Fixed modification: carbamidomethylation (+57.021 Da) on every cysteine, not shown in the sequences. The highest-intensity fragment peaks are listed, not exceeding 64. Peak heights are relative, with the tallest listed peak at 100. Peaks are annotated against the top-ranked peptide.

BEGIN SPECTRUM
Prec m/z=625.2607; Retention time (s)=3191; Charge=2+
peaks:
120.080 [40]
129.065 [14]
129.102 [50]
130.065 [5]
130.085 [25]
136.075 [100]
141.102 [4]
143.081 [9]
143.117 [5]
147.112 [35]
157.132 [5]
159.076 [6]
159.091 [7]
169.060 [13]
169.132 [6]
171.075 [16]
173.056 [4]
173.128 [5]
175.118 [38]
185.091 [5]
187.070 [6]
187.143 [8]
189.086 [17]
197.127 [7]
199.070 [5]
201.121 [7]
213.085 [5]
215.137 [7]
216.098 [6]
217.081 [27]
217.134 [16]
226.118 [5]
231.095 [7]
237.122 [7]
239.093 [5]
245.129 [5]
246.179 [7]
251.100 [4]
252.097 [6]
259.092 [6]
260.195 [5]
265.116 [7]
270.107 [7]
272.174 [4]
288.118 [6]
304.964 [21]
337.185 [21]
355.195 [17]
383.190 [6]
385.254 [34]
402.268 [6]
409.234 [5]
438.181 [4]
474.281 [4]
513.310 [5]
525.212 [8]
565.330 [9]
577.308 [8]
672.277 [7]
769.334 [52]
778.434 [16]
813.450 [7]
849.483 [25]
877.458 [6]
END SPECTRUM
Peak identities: 120.080 is imm. F; 129.102 is y1-H2O; 130.085 is y1-NH3; 136.075 is imm. Y; 147.112 is y1; 189.086 is a2; 199.070 is b2-H2O; 217.081 is b2; 438.181 is y3; 525.212 is y4; 672.277 is y5; 769.334 is y6
Peptide matches:
#1 TDYTPFSCMK (confidence 99%)
Molecular formula: C54H80N12O18S2
Calculated mass: 1248.5155 Da
Precursor mass error: -6.9 ppm
Backbone bonds with an ion: 6 of 9
From protein: DNA primase large subunit (Prim2, P33610)
Residues: 360-369
Likely co-fragmented peptide: EGTIANVYGVVK, charge 2, m/z 625.34; its peaks: 187.070 is b2; 246.179 is y2; 288.118 is b3; 402.268 is y4; 565.330 is y5; 849.483 is y8

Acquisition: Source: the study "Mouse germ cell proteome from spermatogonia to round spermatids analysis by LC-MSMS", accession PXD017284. The sample derives from Mus musculus. Sample conditions: material: male germ cells; fraction: fraction 2. The protein sample was treated with trypsin for digestion. Mass spectrometer: Q Exactive HF. Fragmentation method: HCD.